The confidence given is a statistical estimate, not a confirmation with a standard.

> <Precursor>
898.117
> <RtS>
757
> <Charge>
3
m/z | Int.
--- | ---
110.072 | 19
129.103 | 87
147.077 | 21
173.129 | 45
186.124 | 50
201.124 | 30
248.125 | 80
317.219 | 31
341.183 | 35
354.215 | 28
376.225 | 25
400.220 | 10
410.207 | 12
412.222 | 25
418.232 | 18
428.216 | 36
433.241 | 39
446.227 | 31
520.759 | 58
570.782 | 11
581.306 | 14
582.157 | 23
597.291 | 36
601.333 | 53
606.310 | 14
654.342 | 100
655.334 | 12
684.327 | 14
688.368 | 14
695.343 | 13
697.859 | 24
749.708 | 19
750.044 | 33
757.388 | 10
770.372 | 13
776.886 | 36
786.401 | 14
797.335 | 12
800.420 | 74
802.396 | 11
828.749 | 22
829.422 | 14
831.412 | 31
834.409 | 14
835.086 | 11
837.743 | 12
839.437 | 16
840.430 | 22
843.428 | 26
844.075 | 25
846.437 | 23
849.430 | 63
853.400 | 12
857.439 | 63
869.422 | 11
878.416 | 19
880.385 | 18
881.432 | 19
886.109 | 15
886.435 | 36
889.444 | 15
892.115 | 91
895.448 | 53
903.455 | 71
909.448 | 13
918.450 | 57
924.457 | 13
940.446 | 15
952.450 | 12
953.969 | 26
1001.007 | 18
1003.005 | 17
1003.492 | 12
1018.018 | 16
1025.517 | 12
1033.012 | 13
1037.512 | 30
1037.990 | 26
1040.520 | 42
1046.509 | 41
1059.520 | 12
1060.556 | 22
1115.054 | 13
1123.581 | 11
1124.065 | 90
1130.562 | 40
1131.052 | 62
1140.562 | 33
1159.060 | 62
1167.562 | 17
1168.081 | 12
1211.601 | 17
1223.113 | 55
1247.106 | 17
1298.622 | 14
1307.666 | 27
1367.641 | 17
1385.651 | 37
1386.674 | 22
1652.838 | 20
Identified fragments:
mz,ion
654.342,y14++
892.115,precursor-H2O+++
1124.065,y24++
248.125,y2+
903.455,y10+
857.439,b9+
1159.060,b26++
520.759,y11++
918.450,y20++
1223.113,b27++
601.333,y6+
895.448,b19++
186.124,int GK
173.129,a2+
1040.520,y11+
1046.509,b23++
1130.562,b25++
433.241,y4+
1385.651,b15+
428.216,b5-H2O+
886.435,y10-NH3+
597.291,b13-H2O++
776.886,y17++
341.183,int PDK
1140.562,b12+
446.227,b5+
831.412,y27+++
201.124,b2+
1037.512,b23-H2O++
354.215,int PAGK
1307.666,y14+
953.969,y21++
1037.990,b23-NH3++
376.225,y3+
412.222,int PDKA
697.859,y15++
846.437,y9+
147.077,y1+
1652.838,b18+
110.072,imm. H
418.232,a5+
1211.601,b13+
1367.641,b15-H2O+
1018.018,y22++
839.437,b9-H2O+
1298.622,b14+
688.368,y7+
606.310,b13++
684.327,b15-H2O++
786.401,b8+
834.409,y18++
1115.054,y24-H2O++
909.448,y20-H2O++
770.372,b17++
1025.517,b11+
952.450,b21++
570.782,b12++
802.396,y26+++
Assignment: SLSGTPDKAPADASSPGLHGGTSPAGKTQ
Match probability: 99%
Mods: none; Molecular formula: C112H182N34O43; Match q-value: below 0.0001; Protein match: Cytochrome c oxidase subunit 2 (DVU_1812, Q72B26); Position in protein: 398-426

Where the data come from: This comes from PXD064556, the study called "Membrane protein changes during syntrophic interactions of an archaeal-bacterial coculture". Organisms in this study: Nitratidesulfovibrio vulgaris str. Hildenborough and Methanococcus maripaludis S2. Sample conditions: material: whole cells; medium: CCMA medium, anaerobic, 37 °C; time: stationary phase. The peptides result from digestion with trypsin. Fragmentation by HCD; spectra measured on Orbitrap Exploris 480.